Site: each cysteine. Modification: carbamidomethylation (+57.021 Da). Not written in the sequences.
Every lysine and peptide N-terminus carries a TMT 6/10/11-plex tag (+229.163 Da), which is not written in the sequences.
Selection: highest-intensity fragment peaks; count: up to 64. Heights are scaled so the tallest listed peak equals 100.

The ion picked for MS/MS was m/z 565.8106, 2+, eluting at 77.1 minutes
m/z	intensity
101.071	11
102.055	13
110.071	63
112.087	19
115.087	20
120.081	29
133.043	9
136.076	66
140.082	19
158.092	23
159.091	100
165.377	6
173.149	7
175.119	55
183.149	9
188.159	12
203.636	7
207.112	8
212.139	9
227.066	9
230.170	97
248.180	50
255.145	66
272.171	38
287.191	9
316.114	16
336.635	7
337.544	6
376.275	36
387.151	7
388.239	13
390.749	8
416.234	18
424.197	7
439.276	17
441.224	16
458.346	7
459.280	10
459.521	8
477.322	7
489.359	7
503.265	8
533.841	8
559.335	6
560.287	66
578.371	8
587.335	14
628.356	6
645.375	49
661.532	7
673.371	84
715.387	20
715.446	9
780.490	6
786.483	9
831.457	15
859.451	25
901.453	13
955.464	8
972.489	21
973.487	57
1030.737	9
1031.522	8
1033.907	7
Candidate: GESGIWPR
Est. probability: 99%
Modifications: only the fixed ones; Mass error: -1.5 ppm; Backbone bonds with an ion: 7 of 7; Neutral mass: 1129.607 Da; Order taken from the database: none
Fragment ions:
101.071	11	n/a
102.055	13	imm(E)
110.071	63	n/a
112.087	19	imm(R-NH3)
115.087	20	n/a
120.081	29	n/a
133.043	9	n/a
136.076	66	n/a
140.082	19	n/a
158.092	23	y1-NH3
159.091	100	imm(W)
165.377	6	n/a
173.149	7	n/a
175.119	55	y1
183.149	9	n/a
188.159	12	n/a
203.636	7	n/a
207.112	8	n/a
212.139	9	n/a
227.066	9	n/a
230.170	97	cleaved tag
248.180	50	n/a
255.145	66	y2-NH3
272.171	38	y2
287.191	9	b1
316.114	16	n/a
336.635	7	n/a
337.544	6	n/a
376.275	36	n/a
387.151	7	n/a
388.239	13	a2
390.749	8	n/a
416.234	18	b2
424.197	7	n/a
439.276	17	n/a
441.224	16	y3-NH3
458.346	7	n/a
459.280	10	n/a
459.521	8	n/a
477.322	7	n/a
489.359	7	n/a
503.265	8	b3
533.841	8	n/a
559.335	6	n/a
560.287	66	b4
578.371	8	n/a
587.335	14	n/a
628.356	6	y5
645.375	49	a5
661.532	7	n/a
673.371	84	b5
715.387	20	y6
715.446	9	n/a
780.490	6	n/a
786.483	9	n/a
831.457	15	a6
859.451	25	b6
901.453	13	n/a
955.464	8	n/a
972.489	21	n/a
973.487	57	n/a
1030.737	9	n/a
1031.522	8	n/a
1033.907	7	n/a

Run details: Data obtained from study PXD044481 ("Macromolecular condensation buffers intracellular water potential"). The specimen is from Mus musculus. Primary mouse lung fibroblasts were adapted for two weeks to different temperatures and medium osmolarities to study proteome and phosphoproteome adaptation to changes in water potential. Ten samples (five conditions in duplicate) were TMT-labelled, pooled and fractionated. Sample conditions: material: primary lung fibroblasts; tmt channels: control, hypoosmotic, hyperosmotic, low temperature, high temperature (duplicates) mixed in one run. The protease here was trypsin. Setup: Q Exactive, HCD.